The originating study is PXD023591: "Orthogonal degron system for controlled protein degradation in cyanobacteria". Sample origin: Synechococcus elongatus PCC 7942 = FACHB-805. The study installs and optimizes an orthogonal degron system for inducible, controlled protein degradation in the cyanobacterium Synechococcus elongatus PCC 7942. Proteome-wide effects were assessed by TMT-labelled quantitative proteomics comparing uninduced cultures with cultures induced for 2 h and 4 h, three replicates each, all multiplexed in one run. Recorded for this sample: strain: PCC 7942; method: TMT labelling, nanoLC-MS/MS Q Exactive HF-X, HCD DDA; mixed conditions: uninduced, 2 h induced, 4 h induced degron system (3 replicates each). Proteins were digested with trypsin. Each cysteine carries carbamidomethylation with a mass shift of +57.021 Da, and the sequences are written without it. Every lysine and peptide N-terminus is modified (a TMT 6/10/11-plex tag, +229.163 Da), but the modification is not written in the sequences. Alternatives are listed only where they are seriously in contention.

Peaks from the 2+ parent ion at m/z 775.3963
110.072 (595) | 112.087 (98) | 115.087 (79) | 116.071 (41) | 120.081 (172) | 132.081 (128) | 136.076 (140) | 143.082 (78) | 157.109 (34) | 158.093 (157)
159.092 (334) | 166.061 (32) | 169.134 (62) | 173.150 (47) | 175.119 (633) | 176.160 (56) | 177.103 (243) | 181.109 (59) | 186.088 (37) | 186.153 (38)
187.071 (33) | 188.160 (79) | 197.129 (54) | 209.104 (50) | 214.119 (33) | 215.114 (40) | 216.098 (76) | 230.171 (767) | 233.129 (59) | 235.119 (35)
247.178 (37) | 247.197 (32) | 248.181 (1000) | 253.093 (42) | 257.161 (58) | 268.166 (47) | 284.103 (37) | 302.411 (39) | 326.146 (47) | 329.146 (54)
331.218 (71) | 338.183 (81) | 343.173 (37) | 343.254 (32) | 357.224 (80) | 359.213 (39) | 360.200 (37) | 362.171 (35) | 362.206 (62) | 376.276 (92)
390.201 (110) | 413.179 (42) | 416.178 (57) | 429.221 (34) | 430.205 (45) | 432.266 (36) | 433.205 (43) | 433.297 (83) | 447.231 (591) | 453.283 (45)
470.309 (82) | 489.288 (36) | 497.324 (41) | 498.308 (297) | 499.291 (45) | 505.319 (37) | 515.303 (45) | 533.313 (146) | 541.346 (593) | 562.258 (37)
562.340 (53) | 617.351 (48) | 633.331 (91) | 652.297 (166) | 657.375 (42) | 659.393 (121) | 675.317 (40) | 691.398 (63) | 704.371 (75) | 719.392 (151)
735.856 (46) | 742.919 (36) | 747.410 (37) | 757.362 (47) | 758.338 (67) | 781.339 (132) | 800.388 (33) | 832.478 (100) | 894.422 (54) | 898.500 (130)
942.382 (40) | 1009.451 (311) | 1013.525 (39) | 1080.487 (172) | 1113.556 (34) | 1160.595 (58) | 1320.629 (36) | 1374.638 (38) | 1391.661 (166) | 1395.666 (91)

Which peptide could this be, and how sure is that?
  CFDELDAPVVR: 99%

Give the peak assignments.
| m/z | ion |
|---|---|
| 112.087 | imm(R-17) |
| 120.081 | imm(F) |
| 157.109 | y1-18 |
| 158.093 | y1-17 |
| 175.119 | y1 |
| 230.171 | intact tag |
| 257.161 | y2-17 |
| 268.166 | int. APV |
| 362.206 | a1 |
| 390.201 | b1 |
| 453.283 | y4-17 |
| 470.309 | y4 |
| 541.346 | y5 |
| 652.297 | b3 |
| 781.339 | b4 |
| 894.422 | b5 |
| 898.500 | y8 |
| 1009.451 | b6 |
| 1013.525 | y9 |
| 1080.487 | b7 |
| 1160.595 | y10 |